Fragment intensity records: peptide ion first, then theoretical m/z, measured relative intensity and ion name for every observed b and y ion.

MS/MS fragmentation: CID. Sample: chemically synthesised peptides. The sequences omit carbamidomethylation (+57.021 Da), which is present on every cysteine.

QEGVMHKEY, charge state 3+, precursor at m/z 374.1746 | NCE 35
182.081 ... 6 <y1>; 288.642 ... 6 <y4++>; 354.163 ... 44 <y5++>; 403.697 ... 9 <y6++>; 432.208 ... 100 <y7++>; 439.219 ... 6 <y3>;
470.221 ... 47 <b8++>; 496.729 ... 3 <y8++>; 576.278 ... 9 <y4>

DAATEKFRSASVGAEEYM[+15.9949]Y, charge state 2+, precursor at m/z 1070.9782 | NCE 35
329.117 ... 5 <y2>; 488.199 ... 3 <b5>; 492.180 ... 13 <y3>; 750.265 ... 5 <y5>; 760.871 ... 5 <b15++>; 763.362 ... 8 <b7>;
821.302 ... 3 <y6>; 825.392 ... 16 <b16++>; 827.383 ... 16 <y14++>; 878.324 ... 29 <y7>; 891.904 ... 3 <y15++>; 906.924 ... 24 <b17++>;
919.463 ... 18 <b8>; 942.428 ... 11 <y16++>; 977.392 ... 18 <y8>; 980.441 ... 21 <b18++>; 1006.495 ... 16 <b9>; 1013.465 ... 58 <y18++>;
1077.532 ... 18 <b10>; 1135.461 ... 3 <y10>; 1164.564 ... 18 <b11>; 1222.493 ... 5 <y11>; 1263.633 ... 100 <b12>; 1320.654 ... 13 <b13>;
1378.594 ... 13 <y12>; 1391.691 ... 24 <b14>; 1520.734 ... 24 <b15>; 1525.663 ... 16 <y13>; 1649.777 ... 21 <b16>; 1653.758 ... 5 <y14>;
1812.840 ... 8 <b17>

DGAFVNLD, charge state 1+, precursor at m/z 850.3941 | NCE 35
244.093 ... 1 <b3>; 361.172 ... 4 <y3>; 391.161 ... 7 <b4>; 460.240 ... 8 <y4>; 490.230 ... 21 <b5>; 604.273 ... 15 <b6>;
607.309 ... 8 <y5>; 678.346 ... 3 <y6>; 717.357 ... 100 <b7>; 735.367 ... 4 <y7>